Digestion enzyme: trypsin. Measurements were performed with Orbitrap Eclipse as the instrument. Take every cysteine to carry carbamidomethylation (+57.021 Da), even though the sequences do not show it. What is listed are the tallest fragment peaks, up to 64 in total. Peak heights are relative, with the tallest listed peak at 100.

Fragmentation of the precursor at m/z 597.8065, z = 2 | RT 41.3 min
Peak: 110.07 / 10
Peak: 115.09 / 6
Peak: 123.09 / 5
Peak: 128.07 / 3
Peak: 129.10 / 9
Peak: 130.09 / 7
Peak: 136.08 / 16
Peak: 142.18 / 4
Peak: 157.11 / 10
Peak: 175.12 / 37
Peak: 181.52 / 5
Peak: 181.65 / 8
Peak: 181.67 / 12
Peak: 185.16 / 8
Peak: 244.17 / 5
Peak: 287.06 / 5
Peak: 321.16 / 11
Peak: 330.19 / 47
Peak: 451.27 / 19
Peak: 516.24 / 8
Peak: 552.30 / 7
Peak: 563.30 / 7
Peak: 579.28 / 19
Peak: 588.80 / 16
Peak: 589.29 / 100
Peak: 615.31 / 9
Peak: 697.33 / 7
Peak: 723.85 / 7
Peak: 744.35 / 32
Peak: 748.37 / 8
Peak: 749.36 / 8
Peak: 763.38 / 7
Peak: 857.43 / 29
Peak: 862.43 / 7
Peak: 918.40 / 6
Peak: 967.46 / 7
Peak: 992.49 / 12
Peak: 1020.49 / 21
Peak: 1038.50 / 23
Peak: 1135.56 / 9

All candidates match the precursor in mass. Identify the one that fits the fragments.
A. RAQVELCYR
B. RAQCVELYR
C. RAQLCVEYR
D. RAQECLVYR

B, namely RAQCVELYR.

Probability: 99%
Marked peaks:
| m/z | ion |
|---|---|
| 175.12 | y1 |
| 451.27 | y3 |
| 967.46 | y7 |
| 1038.50 | y8 |
| 516.24 | b4 |
| 615.31 | b5 |
| 744.35 | b6 |
| 857.43 | b7 |
| 1020.49 | b8 |
| 157.11 | y1-18 |
| 321.16 | y2-17 |
| 588.80 | prec-18(2+) |
| 589.29 | prec-17(2+) |
| 136.08 | imm Y |